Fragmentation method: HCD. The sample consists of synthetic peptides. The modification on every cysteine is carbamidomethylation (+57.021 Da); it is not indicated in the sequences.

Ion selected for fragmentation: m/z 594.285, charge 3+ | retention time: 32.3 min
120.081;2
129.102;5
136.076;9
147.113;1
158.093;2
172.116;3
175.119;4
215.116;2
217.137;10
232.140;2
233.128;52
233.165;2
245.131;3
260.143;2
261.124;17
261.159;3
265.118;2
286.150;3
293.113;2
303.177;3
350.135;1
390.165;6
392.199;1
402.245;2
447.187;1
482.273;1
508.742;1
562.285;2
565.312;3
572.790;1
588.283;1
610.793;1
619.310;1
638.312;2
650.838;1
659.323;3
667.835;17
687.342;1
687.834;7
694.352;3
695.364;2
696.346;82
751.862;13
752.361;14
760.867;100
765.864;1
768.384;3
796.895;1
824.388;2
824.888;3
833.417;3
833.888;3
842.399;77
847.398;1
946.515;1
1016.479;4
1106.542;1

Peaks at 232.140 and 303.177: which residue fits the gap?
A gap of 71.037 fits alanine (A), residue mass 71.037.

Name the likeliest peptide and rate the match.
PYEGPNCLREYVAGR - 99%

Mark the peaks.
136.076 [immonium Y], 158.093 [y1-NH3], 175.119 [y1], 215.116 [y2-NH3], 232.140 [y2], 233.128 [a2], 261.124 [b2], 265.118 [int YE-CO], 286.150 [y3-NH3], 293.113 [int YE], 303.177 [y3], 350.135 [int YEG], 390.165 [b3], 402.245 [y4], 447.187 [b4], 482.273 [y8++], 562.285 [y9++], 565.312 [y5], 588.283 [parent-H2O+++], 610.793 [y10-NH3++], 619.310 [y10++], 659.323 [y11-NH3++], 667.835 [y11++], 687.342 [y12-H2O++], 687.834 [y12-NH3++], 694.352 [y6], 696.346 [y12++], 751.862 [y13-H2O++], 752.361 [y13-NH3++], 760.867 [y13++], 833.888 [y14-NH3++], 842.399 [y14++], 946.515 [y8-NH3], 1106.542 [y9-NH3]

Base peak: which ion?
m/z 760.867 is labelled y13++, which refers to the last 13 residues (EGPNCLREYVAGR), charge 2+.

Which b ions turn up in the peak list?
b2, b3 and b4.

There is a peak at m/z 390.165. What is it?
The m/z 390.165 peak is b3, meaning the first 3 residues (PYE), charge 1+.

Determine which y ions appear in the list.
y1, y2, y3, y4, y5, y6, y8, y9, y10, y11, y12, y13 and y14.